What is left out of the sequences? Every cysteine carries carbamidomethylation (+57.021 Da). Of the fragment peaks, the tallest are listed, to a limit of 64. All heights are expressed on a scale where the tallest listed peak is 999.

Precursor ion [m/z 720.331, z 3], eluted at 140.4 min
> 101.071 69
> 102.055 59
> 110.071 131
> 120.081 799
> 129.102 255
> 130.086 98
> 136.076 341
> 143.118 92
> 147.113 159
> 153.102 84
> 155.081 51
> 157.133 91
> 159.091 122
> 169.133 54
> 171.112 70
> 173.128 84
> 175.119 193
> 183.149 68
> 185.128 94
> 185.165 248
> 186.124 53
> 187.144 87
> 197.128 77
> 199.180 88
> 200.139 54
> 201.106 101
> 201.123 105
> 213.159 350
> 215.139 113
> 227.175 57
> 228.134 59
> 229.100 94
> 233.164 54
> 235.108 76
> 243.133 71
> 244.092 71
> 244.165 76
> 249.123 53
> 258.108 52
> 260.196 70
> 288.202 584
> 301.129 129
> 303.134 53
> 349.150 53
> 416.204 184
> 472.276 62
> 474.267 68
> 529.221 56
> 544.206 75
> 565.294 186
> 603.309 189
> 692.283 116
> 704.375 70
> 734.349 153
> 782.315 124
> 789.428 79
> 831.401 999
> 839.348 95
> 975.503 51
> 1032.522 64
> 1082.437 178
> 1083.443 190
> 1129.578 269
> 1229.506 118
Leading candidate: YHPMYFQDFVPMEADIR [0.99]
Modified residues: none
Chemical formula: C100H139N23O27S2
Calculated monoisotopic mass: 2157.9652 Da
Share of listed intensity explained: 58%
Bond coverage: 12 of 16
Residues the ladder does not order: Y1-H2, P3-M4, Q7-D8, A14-D15
Fragment annotation:
immonium Q 101.071
immonium E 102.055
immonium H 110.071
immonium F 120.081
immonium Y 136.076
internal VP-CO 169.133
y1 175.119
internal VP 197.128
internal PM-CO 201.106
internal PM 229.100
internal QD 244.092
y2 288.202
b2 301.129
y7++ 416.204
y4 474.267
b4 529.221
internal PMEAD 544.206
y5 603.309
b5 692.283
y6 734.349
internal PMYFQD 782.315
y7 831.401
b6 839.348
b8 1082.437
b8 13C 1083.443
b9 1229.506

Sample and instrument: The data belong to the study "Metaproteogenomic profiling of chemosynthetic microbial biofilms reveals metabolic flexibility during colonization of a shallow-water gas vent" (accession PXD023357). For digestion, trypsin was used.